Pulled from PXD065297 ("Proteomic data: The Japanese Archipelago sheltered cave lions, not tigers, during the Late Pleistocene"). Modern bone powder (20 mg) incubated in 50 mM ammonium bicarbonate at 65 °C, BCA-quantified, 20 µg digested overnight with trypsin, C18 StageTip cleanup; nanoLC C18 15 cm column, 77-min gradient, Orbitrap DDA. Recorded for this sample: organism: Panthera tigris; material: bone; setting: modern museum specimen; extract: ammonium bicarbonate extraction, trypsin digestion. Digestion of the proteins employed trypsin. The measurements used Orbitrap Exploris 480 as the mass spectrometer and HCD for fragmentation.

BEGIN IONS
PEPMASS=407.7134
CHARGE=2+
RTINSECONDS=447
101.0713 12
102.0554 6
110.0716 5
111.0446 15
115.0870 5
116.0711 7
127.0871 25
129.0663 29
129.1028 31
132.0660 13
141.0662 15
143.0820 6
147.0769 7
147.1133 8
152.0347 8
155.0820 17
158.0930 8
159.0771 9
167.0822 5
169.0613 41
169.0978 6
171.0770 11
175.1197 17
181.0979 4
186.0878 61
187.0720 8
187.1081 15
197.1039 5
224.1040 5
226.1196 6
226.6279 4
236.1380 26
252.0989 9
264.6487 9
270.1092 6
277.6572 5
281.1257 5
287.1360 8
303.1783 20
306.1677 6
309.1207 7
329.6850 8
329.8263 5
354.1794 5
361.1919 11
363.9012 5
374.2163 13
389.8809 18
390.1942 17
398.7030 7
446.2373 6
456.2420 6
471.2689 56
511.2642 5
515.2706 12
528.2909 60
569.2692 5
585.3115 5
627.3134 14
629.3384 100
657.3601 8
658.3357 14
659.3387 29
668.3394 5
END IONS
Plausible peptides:
* GQTGPAGAR - 0.99
Mods: none | Molecular formula: C32H55N13O12 | Calculated mass: 813.4093 Da | Precursor mass error: +3.6 ppm | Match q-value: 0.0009 | Cleavage: one end was not made by the enzyme | Residues the ladder does not order: G1-Q2
Fragment matches: 175.1197 is y1, 303.1783 is y3, 374.2163 is y4, 471.2689 is y5, 236.1380 is y5²⁺, 528.2909 is y6, 264.6487 is y6²⁺, 629.3384 is y7, 186.0878 is b2, 287.1360 is b3, 569.2692 is b7, 511.2642 is y6-NH3, 306.1677 is y7-H2O²⁺, 169.0613 is b2-NH3, 270.1092 is b3-NH3, 158.0930 is a2, 127.0871 is internal GP-CO, 129.0663 is internal AG, 141.0662 is internal TG-H2O, 155.0820 is internal GP, 159.0771 is internal TG, 169.0978 is internal PA, 226.1196 is internal GPA, 101.0713 is immonium Q